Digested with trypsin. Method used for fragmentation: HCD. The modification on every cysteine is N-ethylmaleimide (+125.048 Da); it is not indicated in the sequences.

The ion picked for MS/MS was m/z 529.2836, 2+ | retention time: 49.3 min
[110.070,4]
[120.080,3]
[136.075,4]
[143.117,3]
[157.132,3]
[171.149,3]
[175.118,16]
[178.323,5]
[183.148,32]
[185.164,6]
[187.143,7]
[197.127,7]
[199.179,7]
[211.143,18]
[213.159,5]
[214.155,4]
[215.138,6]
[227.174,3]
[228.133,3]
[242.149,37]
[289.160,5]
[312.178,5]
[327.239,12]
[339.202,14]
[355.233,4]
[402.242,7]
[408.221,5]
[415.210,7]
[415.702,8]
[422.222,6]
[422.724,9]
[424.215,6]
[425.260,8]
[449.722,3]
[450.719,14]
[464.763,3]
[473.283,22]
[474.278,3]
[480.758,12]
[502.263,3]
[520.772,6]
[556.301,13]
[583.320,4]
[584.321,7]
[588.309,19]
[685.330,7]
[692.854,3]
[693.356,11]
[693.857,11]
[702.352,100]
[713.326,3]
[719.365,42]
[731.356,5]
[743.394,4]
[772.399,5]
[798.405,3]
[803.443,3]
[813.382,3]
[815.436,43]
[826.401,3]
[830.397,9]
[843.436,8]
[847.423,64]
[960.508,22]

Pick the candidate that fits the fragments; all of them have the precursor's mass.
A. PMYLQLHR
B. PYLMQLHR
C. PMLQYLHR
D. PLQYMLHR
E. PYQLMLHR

Answer: D
b and y ions matched in the spectrum: 5 for A, 5 for B, 5 for C, 12 for D and 7 for E.

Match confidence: 0.99
Fragment annotation: 110.070 immonium H, 136.075 immonium Y, 175.118 y1+, 183.148 a2+, 211.143 b2+, 214.155 int LQ-CO, 242.149 int LQ, 312.178 y2+, 339.202 b3+, 415.702 y6-NH3++, 424.215 y6++, 425.260 y3+, 480.758 y7++, 502.263 b4+, 520.772 parent-NH3++, 556.301 y4+, 719.365 y5+, 830.397 y6-NH3+, 847.423 y6+, 960.508 y7+